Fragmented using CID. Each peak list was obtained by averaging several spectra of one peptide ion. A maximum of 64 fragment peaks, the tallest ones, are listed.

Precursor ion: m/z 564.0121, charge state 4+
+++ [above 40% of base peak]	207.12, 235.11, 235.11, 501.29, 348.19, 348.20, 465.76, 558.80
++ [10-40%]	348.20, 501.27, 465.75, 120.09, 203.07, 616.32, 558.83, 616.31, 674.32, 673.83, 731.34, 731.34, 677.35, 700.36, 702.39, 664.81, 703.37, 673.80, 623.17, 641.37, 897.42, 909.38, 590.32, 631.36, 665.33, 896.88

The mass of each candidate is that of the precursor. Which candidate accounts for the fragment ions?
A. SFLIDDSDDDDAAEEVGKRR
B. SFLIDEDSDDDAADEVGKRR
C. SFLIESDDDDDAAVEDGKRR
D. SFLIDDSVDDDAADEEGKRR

Which one? C, SFLIESDDDDDAAVEDGKRR.

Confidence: 99%
Marked peaks: 631.36 y5, 465.76 y8^2, 501.27 y9^2, 558.80 y10^2, 616.31 y11^2, 673.83 y12^2, 731.34 y13^2, 896.88 y16^2, 235.11 b2, 348.19 b3, 590.32 b5, 677.35 b6, 664.81 y12-18^2, 207.12 a2, 203.07 internal SD